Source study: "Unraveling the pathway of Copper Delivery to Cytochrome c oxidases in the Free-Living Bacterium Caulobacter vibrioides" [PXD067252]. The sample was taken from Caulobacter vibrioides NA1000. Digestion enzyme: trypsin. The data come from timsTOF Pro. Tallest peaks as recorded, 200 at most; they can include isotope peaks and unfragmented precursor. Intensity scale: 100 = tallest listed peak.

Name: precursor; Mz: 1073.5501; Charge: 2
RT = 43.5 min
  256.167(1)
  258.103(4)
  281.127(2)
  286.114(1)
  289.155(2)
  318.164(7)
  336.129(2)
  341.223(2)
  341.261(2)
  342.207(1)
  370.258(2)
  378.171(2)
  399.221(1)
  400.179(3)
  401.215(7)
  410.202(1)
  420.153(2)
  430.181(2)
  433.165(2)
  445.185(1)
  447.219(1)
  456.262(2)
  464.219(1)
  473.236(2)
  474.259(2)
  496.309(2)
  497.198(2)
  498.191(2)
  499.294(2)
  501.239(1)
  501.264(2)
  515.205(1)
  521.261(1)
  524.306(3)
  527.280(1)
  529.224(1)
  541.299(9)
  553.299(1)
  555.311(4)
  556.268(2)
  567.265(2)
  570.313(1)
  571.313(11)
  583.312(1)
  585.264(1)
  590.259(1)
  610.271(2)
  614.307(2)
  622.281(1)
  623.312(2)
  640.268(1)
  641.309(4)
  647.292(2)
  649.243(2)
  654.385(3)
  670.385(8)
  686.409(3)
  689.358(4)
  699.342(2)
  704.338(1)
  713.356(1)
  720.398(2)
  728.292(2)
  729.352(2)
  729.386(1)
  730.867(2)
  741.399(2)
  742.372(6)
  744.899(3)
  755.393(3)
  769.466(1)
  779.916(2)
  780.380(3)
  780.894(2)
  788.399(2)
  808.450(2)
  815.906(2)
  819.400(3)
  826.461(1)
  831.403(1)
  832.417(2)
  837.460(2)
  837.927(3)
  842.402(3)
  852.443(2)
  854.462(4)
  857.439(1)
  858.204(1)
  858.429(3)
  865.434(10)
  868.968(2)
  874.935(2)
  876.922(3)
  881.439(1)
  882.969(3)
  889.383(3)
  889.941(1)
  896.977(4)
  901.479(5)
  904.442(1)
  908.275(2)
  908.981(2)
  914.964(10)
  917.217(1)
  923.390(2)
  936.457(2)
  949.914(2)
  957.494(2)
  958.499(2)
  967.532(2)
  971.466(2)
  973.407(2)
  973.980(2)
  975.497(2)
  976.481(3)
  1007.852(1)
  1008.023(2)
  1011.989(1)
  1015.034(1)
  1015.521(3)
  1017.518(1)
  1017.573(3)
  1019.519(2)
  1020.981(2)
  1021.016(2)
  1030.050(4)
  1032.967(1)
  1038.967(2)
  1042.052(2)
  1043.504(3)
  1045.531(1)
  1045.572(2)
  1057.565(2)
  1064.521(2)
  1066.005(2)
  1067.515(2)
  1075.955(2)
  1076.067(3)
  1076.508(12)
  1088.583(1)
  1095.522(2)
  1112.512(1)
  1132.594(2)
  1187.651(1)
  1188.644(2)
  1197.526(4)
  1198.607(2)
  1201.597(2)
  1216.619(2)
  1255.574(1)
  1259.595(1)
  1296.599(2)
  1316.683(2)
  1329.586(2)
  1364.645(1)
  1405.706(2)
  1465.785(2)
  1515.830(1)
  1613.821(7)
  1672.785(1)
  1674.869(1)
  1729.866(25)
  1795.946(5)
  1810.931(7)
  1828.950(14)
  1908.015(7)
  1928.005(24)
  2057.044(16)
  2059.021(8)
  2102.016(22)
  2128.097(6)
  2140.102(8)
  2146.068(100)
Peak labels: [(318.16, "y3 +VEA"), (474.26, "y5 +GV"), (686.41, "y7 +VL"), (1017.52, "y10 +ESD"), (1405.71, "y13 +IM[+15.9949]K"), (400.18, "b4"), (515.21, "b5 +D"), (854.46, "b8 +LLI"), (780.38, "b14++"), (1729.87, "b16 +LG"), (865.43, "b16++"), (1828.95, "b17 +V"), (914.96, "b17++"), (1928.01, "b18 +V"), (2057.04, "b19 +E"), (399.22, "y4-H2O"), (957.49, "y18-H2O++"), (497.20, "b5-H2O"), (498.19, "b5-NH3"), (1810.93, "b17-H2O"), (826.46, "a8"), (256.17, "internal GVV")]
First choice: VDGQDLLIM[+15.9949]KESDVLGVVEA - 90%
Formula: C92H156N22O34S
Calculated monoisotopic mass: 2145.0875 Da
Precursor error: -0.9 ppm
Backbone bonds with an ion: 12 of 19
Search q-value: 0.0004
Source protein: Co-chaperonin GroES (groES, B8H164)
Position in protein: 77-96
Organism: Caulobacter vibrioides
Precursor neutral mass: 2145.086 Da
Residues whose order the peaks leave open: V1-Q4, M9-K10, E11-D13
Likely also present: LVADAAISFTDNC[+57.0215]VVGIEPR (2+, m/z 1074.04): y3 401.22, b6 541.30, b7 654.39, y6 670.39, y11 1259.60